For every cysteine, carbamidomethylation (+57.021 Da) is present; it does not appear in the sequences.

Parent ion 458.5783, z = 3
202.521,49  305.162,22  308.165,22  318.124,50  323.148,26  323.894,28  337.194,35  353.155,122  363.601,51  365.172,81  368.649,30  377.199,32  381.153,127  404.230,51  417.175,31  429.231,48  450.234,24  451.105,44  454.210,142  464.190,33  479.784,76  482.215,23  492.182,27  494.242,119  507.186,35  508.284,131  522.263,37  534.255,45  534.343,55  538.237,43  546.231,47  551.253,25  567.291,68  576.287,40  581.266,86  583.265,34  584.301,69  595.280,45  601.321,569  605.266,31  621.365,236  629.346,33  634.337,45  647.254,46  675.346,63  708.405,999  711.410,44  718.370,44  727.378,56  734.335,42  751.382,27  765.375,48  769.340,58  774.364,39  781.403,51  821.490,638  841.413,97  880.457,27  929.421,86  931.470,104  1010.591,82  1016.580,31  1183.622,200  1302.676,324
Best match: ATGEGHISSIVFR
Reliability: high
Explained intensity: 56%
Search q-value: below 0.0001
Precursor neutral mass: 1372.713 Da
Residues the ladder does not order: G3-E4, I10-R13
Ions assigned: y4 at 534.343 | y5 +S at 621.365 | y6 +S at 708.405 | y7 +I at 821.490 | y8²⁺ +H at 479.784 | y9²⁺ +G at 508.284 | y11²⁺ +GE at 601.321 | y12 +T at 1302.676 | y2-NH3 at 305.162 | y3-NH3 at 404.230 | y11-H2O at 1183.622 | internal-GEGH at 381.153

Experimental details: Taxon: Flavobacterium johnsoniae. Outer membrane fractions of Flavobacterium johnsoniae wild type and lolA1 or lolB1 deletion strains grown in rich CYE medium were compared by label-free proteomics. The aim was to see which outer membrane proteins and lipoproteins, especially gliding and Type IX secretion components, depend on LolA1 and LolB1. Protease: trypsin. These spectra were measured on timsTOF Pro.